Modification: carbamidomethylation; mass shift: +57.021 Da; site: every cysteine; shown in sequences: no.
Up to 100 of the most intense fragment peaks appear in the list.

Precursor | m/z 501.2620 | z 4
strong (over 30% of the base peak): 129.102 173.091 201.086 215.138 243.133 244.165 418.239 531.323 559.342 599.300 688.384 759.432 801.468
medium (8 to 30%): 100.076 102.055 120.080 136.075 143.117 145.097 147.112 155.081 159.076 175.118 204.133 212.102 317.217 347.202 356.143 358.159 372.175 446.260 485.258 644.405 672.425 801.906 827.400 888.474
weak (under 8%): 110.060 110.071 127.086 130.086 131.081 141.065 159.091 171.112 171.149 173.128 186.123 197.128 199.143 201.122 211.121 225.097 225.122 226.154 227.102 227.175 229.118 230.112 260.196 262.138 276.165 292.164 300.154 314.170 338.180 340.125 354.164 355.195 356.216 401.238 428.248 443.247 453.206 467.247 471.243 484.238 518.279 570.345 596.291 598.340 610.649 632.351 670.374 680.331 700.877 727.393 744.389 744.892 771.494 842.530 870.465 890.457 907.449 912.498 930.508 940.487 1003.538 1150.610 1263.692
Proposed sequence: ATGGLDSHIFIYKPEEPK
ID confidence: 0.99
Not ruled out: -
Mods: none
Monoisotopic mass: 2001.0207 Da
Intensity explained: 34%
Bond coverage: 13 of 17
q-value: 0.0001
From protein: Actin-interacting protein 1 (LOC116298675, A0A6P8ICY5)
Location: 548-565
Termini: one end was not made by the enzyme
Residues the ladder does not order: A1-T2, G4-L5, P14-E16
What each peak is: {"y1": 147.11, "y2": 244.17, "y5": 599.30, "y5(2+)": 300.15, "y6": 727.39, "y6(3+)": 243.13, "y7": 890.46, "y8": 1003.54, "y9": 1150.61, "y10": 1263.69, "y10(2+)": 632.35, "y11(2+)": 700.88, "y12(2+)": 744.39, "y13(2+)": 801.91, "y16(3+)": 610.65, "b2": 173.09, "b3": 230.11, "y1-H2O": 129.10, "y1-NH3": 130.09, "y2-H2O": 226.15, "y3-H2O": 355.20, "y4-H2O": 484.24, "b2-H2O": 155.08, "b3-H2O": 212.10, "a2": 145.10, "int. SHI": 338.18, "int. DSH": 340.13, "int. PEE": 356.14, "int. LDSH": 453.21, "immonium E": 102.06, "immonium H": 110.07, "immonium F": 120.08, "immonium Y": 136.08, "y12(2+) M+1": 744.89}

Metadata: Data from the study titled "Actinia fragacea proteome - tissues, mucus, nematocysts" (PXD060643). Sample: Actinia fragacea. Sample details: extract: SDT buffer protein extract, trypsin digest. The peptides come from proteins digested with trypsin. Recorded with HCD fragmentation (instrument: Q Exactive HF).